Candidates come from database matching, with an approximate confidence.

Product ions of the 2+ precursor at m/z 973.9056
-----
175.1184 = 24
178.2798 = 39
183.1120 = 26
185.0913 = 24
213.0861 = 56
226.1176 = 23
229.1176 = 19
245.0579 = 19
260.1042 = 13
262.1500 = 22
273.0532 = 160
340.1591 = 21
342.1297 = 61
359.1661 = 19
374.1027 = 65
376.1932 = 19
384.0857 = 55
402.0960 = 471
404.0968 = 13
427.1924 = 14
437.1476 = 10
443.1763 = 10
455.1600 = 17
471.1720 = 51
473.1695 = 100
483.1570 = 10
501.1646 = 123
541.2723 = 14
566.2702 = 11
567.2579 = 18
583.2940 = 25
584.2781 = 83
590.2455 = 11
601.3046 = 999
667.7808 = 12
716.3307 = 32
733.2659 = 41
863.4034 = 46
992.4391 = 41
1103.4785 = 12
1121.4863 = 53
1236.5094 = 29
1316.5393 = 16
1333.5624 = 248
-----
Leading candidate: C(pyrocam)EEVIPDEEFDPQNSR [favoured, 75%]
Neutral mass: 1945.797 Da
Identified fragments: 175.1184 y_1, 185.0913 int. PD-CO, 213.0861 int. PD, 226.1176 int. PQ, 229.1176 int. EV, 245.0579 a_2, 262.1500 y_2, 273.0532 b_2, 340.1591 int. PQN, 342.1297 int. PDE, 359.1661 y_3-NH3, 374.1027 a_3, 376.1932 y_3, 384.0857 b_3-H2O, 402.0960 b_3, 427.1924 int. PQNS, 471.1720 int. PDEE, 473.1695 a_4, 483.1570 b_4-H2O, 501.1646 b_4, 583.2940 y_5-H2O, 584.2781 y_5-NH3, 601.3046 y_5, 716.3307 y_6, 733.2659 int. PDEEFD, 863.4034 y_7, 992.4391 y_8, 1103.4785 y_9-H2O, 1121.4863 y_9, 1236.5094 y_10, 1316.5393 y_11-NH3, 1333.5624 y_11

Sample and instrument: Sample species: Homo sapiens. Sample conditions: material: conditioned medium; strain: follower subpopulation. Digested with trypsin. Data were collected with HCD fragmentation on Thermo Orbitrap Fusion Lumos Tribrid.